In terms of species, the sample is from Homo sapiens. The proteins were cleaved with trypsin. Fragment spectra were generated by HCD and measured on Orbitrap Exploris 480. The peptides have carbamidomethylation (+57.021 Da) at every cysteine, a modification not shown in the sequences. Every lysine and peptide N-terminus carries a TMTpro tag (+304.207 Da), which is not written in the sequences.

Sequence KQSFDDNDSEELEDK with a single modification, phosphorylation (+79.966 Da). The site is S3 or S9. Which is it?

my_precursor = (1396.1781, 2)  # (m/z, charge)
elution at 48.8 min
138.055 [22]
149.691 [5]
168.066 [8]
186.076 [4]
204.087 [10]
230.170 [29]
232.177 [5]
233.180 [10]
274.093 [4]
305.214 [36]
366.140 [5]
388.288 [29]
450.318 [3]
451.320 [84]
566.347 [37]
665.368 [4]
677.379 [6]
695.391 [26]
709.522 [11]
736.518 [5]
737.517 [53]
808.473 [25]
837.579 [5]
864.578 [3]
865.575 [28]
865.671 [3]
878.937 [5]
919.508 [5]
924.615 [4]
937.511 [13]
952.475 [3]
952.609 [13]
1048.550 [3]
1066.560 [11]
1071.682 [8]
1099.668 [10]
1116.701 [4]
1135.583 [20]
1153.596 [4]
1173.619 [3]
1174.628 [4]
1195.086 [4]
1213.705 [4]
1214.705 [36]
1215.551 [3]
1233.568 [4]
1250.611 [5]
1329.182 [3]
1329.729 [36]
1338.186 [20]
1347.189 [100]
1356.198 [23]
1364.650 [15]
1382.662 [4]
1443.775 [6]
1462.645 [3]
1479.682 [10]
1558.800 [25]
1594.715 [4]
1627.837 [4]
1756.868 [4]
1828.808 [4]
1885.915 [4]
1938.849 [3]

Judged by b5 at 1214.705, b6 at 1329.729 and b8 at 1558.800, the fit is to S9 and not to S3. The answer is S9, corresponding to KQSFDDNDS(ph)EELEDK.

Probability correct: 99%
Identified fragments:
1347.189	precursor-H3PO4²⁺
451.320	y1
737.517	b1
566.347	y2
1214.705	b5
305.214	cleaved tag
1329.729	b6
865.575	b2
695.391	y3
808.473	y4
1558.800	b8
1135.583	y7-H3PO4
1364.650	y9-H3PO4
952.609	b3
937.511	y5
709.522	a1
1066.560	y6
1479.682	y10-H3PO4
1099.668	b4
1071.682	a4
1443.775	b7
677.379	y3-H2O
1250.611	y8-H3PO4
837.579	a2
878.937	b10-H3PO4²⁺
919.508	y5-H2O
1828.808	y13-H3PO4
1233.568	y7
1756.868	b10-H3PO4
1594.715	y11-H3PO4
924.615	a3
1885.915	b11-H3PO4
1048.550	y6-H2O
1215.551	y7-H2O